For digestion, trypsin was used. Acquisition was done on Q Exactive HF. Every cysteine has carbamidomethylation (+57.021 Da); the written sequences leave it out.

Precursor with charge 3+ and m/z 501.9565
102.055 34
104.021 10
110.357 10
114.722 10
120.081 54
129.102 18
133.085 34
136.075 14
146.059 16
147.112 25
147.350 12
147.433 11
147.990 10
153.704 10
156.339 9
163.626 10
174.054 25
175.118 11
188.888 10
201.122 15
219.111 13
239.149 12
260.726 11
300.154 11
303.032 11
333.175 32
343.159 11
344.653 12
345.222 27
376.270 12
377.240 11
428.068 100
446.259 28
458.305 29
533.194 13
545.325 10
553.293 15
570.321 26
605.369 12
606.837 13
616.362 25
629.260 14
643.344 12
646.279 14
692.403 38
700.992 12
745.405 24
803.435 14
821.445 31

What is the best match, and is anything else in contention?
KVDNLLESFLGIR (prob. 99%)

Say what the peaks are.
immonium F 120.081, y6 692.403, immonium E 102.055, y7 821.445, y4 458.305, y3 345.222, b5 570.321, b5-NH3 553.293, y7-H2O 803.435, y5 605.369, internal-DNL 343.159, y1 175.118